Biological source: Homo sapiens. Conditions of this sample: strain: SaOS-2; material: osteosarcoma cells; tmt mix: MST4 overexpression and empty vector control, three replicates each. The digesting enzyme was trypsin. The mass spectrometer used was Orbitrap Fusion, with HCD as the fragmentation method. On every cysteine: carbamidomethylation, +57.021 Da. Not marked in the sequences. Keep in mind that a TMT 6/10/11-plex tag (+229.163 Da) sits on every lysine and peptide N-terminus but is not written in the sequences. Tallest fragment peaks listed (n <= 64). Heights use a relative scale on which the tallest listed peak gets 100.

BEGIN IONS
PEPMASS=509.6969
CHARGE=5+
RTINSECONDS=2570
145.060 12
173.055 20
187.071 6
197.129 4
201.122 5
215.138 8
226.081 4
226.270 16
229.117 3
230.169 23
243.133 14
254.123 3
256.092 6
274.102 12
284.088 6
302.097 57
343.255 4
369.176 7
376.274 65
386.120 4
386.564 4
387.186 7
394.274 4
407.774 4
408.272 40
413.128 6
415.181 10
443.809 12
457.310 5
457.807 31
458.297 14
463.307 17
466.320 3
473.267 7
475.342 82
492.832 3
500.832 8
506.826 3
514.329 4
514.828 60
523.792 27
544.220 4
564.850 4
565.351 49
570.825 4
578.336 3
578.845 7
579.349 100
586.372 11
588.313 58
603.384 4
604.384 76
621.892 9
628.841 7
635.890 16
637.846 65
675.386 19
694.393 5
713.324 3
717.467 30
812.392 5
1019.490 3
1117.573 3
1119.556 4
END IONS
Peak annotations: 376.274 = y1, 463.307 = y2, 578.336 = y3, 675.386 = y4, 473.267 = y6++, 523.792 = y7++, 588.313 = y8++, 637.846 = y9++, 694.393 = y10++, 343.255 = b1, 408.272 = b3++, 457.807 = b4++, 514.828 = b5++, 579.349 = b6++, 635.890 = b7++, 628.841 = y9-H2O++, 201.122 = int VE-CO, 215.138 = int EI-CO, 229.117 = int VE, 243.133 = int EI, 230.169 = whole tag
Peptide matches:
1. IDKVNEIVETNRPDSK (near certain, 99%)
Monoisotopic mass: 2543.4528 Da | Matched intensity: 52% | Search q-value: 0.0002 | Source protein: 26S proteasome non-ATPase regulatory subunit 6 (PSMD6, Q15008) | Protein positions: 347-362 | Species: Homo sapiens | Measured neutral mass: 2543.448 Da | Order not shown by the fragments: D2-K3, N11-R12